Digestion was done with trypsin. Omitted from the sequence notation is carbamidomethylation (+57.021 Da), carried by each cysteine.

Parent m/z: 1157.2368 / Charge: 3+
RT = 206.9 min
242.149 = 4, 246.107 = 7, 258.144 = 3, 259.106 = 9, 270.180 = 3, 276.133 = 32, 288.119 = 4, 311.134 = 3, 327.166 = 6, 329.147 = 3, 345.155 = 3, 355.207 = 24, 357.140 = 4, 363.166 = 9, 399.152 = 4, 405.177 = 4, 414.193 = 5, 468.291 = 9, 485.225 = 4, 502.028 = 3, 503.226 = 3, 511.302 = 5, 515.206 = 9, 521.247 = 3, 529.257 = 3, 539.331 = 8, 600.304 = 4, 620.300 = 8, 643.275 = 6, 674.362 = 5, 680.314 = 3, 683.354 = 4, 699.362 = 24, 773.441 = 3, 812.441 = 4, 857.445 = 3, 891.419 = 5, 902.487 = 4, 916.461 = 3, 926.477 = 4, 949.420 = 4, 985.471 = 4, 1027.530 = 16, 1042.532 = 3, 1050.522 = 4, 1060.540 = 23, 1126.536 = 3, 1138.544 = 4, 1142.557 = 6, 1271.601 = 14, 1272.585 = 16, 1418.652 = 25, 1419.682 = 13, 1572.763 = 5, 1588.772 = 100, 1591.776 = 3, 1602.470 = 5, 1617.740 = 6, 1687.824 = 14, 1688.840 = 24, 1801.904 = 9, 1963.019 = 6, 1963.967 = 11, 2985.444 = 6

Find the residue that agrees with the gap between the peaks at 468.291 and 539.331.
It works out to 71.040, which fits alanine (A) (residue mass 71.037).

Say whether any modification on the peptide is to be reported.
None to report.

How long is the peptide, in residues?
32 residues in total.

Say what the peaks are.
  355.21 y3+
  468.29 y4+
  539.33 y5+
  699.36 y6+
  812.44 y7+
  926.48 y8+
  1027.53 y9+
  1142.56 y10+
  1271.60 y11+
  1418.65 y12+
  1588.77 y14+
  1687.82 y15+
  1963.97 y17+
  276.13 b2+
  363.17 b3+
  620.30 b6+
  259.11 b2-NH3+
  345.16 b3-H2O+
  503.23 b5-H2O+
  242.15 LQ internal
  246.11 SSA internal
  258.14 SAV internal
  270.18 LVG internal
  288.12 EAS internal
  311.13 QEA-H2O internal
  329.15 QEA internal
  1688.84 y15+ isotope

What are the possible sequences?
FQSSAVSALQEASEAYLVGLFEDTNLCAIHAK (prob. 0.99)